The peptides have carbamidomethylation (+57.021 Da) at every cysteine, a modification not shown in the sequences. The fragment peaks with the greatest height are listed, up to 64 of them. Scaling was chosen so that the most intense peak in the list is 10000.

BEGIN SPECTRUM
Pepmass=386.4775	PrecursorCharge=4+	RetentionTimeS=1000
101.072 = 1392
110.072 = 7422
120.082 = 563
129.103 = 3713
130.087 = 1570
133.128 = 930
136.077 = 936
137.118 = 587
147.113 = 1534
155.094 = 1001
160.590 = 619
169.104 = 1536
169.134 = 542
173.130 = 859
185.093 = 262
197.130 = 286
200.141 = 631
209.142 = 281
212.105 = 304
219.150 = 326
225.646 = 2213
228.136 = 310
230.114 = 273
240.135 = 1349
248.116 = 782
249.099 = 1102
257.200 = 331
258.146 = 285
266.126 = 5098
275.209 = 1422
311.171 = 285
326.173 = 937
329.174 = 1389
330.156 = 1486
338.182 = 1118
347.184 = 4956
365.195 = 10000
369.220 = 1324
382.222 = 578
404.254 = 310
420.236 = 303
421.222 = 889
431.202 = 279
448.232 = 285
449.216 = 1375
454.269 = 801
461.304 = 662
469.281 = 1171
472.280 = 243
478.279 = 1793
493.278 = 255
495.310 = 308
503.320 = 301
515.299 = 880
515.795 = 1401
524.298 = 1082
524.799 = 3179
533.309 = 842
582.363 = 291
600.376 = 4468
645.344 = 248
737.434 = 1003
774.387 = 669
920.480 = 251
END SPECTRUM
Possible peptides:
1) HQVIQTVHPVEKK (prob. 0.99)
Chemical formula: C69H115N21O19; Theoretical neutral mass: 1541.8678 Da; Matched intensity: 73%; From protein: Activity-dependent neuroprotector homeobox protein (ADNP, Q9H2P0); Location: 647-659; Organism: Homo sapiens; Precursor neutral mass: 1541.881 Da; Order not shown by the fragments: H1-Q2, T6-V7
Assigned peaks:
mz,ion
101.072,Q immonium
110.072,H immonium
129.103,y1-H2O
130.087,y1-NH3
147.113,y1
169.134,int PV-CO
197.130,int PV
200.141,int QV-CO
212.105,int QT-H2O
228.136,int QV
230.114,int QT
240.135,int EK-H2O
248.116,b2-H2O
249.099,b2-NH3
257.200,y2-H2O
258.146,int EK
266.126,b2
275.209,y2
326.173,int PVE
338.182,int TVH
347.184,b3-H2O
365.195,b3
369.220,y6²⁺
382.222,prec-NH3⁴⁺
404.254,y3
454.269,int PVEK
469.281,y8²⁺
478.279,b4
503.320,y4
524.799,y9-NH3²⁺
533.309,y9²⁺
582.363,y5-H2O
600.376,y5
737.434,y6

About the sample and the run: Source organism: Homo sapiens. Sample conditions: extract: whole proteome; method: triplex SILAC (light/medium/heavy), basic reversed-phase fractionation, Q Exactive; silac mix: light DMSO, medium lenalidomide 1 uM, heavy lenalidomide 10 uM; fraction: 21. Digestion: trypsin. Fragmentation | HCD.